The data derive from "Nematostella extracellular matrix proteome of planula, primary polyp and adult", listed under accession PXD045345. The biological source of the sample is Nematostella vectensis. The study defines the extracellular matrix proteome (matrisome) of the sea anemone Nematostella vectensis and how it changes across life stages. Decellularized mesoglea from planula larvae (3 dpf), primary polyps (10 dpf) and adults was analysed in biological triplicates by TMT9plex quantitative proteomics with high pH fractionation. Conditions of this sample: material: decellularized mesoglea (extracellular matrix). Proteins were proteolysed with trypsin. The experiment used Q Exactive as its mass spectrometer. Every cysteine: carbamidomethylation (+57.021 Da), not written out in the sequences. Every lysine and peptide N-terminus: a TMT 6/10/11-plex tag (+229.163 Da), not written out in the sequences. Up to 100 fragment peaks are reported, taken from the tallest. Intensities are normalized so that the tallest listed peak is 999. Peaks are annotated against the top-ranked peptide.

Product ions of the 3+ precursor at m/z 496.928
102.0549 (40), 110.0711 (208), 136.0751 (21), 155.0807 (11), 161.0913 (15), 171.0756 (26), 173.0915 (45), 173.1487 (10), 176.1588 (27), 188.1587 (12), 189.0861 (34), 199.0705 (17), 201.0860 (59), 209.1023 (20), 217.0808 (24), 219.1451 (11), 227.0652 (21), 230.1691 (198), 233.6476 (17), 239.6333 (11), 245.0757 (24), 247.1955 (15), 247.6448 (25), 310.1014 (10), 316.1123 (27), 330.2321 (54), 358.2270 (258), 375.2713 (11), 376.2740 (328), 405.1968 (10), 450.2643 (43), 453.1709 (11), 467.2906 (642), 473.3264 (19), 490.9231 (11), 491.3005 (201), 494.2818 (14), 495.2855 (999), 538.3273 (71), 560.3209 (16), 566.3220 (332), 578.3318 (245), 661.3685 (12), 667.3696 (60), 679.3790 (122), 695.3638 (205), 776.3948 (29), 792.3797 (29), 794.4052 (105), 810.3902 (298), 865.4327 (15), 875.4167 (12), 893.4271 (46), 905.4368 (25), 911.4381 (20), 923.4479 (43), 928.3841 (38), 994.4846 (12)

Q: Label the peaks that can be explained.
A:
m/z 376.27: y1 +K
m/z 491.30: y2 +D
m/z 578.33: y3 +S
m/z 679.38: y4 +T
m/z 794.41: y5 +D
m/z 923.45: y6 +E
m/z 994.48: y7 +A
m/z 358.23: b1 +Q
m/z 495.29: b2 +H
m/z 566.32: b3 +A
m/z 695.36: b4 +E
m/z 810.39: b5 +D
m/z 911.44: b6 +T
m/z 560.32: y3-H2O
m/z 661.37: y4-H2O
m/z 776.39: y5-H2O
m/z 905.44: y6-H2O
m/z 239.63: b2-NH3++
m/z 792.38: b5-H2O
m/z 893.43: b6-H2O
m/z 330.23: a1
m/z 467.29: a2
m/z 538.33: a3
m/z 667.37: a4
m/z 490.92: precursor-H2O+++
m/z 161.09: internal-TS-CO
m/z 171.08: internal-TS-H2O
m/z 173.09: internal-AE-CO
m/z 189.09: internal-TS
m/z 199.07: internal-DT-H2O
m/z 201.09: internal-AE
m/z 209.10: internal-HA
m/z 217.08: internal-DT
m/z 227.07: internal-ED-H2O
m/z 245.08: internal-ED
m/z 316.11: internal-AED
m/z 453.17: internal-HAED
m/z 102.05: imm E
m/z 110.07: imm H
m/z 230.17: tag ion

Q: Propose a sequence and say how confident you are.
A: {"QHAEDTSDK": "99%"}

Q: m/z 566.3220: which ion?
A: The ion b3 accounts for m/z 566.3220: the first 3 residues (QHA), charge 1+.

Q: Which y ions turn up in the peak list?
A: y1, y2, y3, y4, y5, y6 and y7.

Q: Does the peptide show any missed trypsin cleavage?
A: It has none.

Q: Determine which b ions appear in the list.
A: b1, b2, b3, b4, b5 and b6.